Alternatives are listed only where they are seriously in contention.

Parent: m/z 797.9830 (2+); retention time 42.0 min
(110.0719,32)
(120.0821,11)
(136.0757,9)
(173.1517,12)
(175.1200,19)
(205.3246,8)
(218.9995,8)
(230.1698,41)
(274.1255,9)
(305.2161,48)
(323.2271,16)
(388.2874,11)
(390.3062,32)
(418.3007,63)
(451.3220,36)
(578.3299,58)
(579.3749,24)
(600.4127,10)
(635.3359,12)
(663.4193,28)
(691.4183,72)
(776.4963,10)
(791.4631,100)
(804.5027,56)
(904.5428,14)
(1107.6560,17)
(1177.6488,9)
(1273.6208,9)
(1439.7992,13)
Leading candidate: (+304.21)-IC(+57.02)LLPDQK(+304.21)
How sure: 0.99
Modified residues: a TMTpro tag on the N-terminus, carbamidomethylation on C2 and a TMTpro tag on K8
Chemical formula: C59[13C]14H125N13[15N]4O19S
Share of listed intensity explained: 70%
Backbone bonds with an ion: 6 of 7
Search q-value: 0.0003
From protein: Synaptotagmin-17 (Syt17, Q920M7)
Organism: Mus musculus
Order taken from the database: P5-D6
What each peak is: y(1) 451.3220, y(2) 579.3749, y(4) 791.4631, y(5) 904.5428, y(7) 1177.6488, b(1) 418.3007, b(2) 578.3299, b(3) 691.4183, b(4) 804.5027, a(1) 390.3062, a(3) 663.4193, int(C(+57.02)L) 274.1255, cleaved tag 305.2161

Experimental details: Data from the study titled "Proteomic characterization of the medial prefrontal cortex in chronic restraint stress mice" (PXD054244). The sample derives from Mus musculus. Experimental condition: material: medial prefrontal cortex. Cleavage enzyme: trypsin. Spectra from Orbitrap Fusion Lumos.